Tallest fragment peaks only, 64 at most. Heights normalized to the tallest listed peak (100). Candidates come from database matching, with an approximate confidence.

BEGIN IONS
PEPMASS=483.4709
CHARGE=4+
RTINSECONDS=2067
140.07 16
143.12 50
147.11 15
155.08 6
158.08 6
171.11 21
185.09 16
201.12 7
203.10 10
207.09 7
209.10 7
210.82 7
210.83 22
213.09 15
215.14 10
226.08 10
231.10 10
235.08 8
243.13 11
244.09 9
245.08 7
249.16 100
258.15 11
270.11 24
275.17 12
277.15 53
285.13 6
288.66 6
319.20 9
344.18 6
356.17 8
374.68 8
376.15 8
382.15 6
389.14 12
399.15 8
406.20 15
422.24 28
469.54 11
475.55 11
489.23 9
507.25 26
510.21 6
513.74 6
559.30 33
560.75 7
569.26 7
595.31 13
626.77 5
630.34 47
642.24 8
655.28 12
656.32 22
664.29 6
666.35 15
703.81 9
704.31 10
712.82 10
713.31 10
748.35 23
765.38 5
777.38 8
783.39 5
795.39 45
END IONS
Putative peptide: YLETPGDENEH(+15.99)AHFQK
Reliability: probable
Competing matches: none in contention
Mods: oxidation on H11
Chemical formula: C84H119N23O30
Theoretical neutral mass: 1929.8493 Da
Matched intensity: 62%
Protein: Amyloid-beta precursor protein (App, P12023)
Protein positions: 378-393
Species: Mus musculus
Neutral mass: 1929.854 Da
Peak annotations: 249.16 -> a2, 277.15 -> b2, 630.34 -> y5, 559.30 -> y4, 422.24 -> y3, 507.25 -> b4, 270.11 -> internal PGD, 406.20 -> b3, 147.11 -> y1, 213.09 -> internal ET-18, 655.28 -> y11-18(2+), 275.17 -> y2, 243.13 -> internal LE, 475.55 -> y12(3+), 258.15 -> y2-17, 704.31 -> y12-18(2+) isotope, 226.08 -> internal EN-18, 231.10 -> internal ET, 203.10 -> internal ET-28, 713.31 -> y12(2+) isotope, 215.14 -> internal LE-28, 712.82 -> y12(2+), 489.23 -> b4-18, 703.81 -> y12-18(2+), 244.09 -> internal EN, 356.17 -> internal AHF, 642.24 -> internal PGDENE, 399.15 -> internal PGDE, 209.10 -> internal AH, 569.26 -> y9-18(2+), 245.08 -> internal DE, 344.18 -> internal LET, 155.08 -> internal PG, 285.13 -> internal HF, 664.29 -> y11(2+), 513.74 -> y8(2+), 783.39 -> y6, 626.77 -> y10-18(2+)

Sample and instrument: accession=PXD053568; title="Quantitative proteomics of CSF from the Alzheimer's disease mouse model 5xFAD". The biological material was derived from Mus musculus. Experimental condition: material: cerebrospinal fluid. The proteins had been digested by trypsin. Recorded with HCD fragmentation (instrument: Q Exactive HF).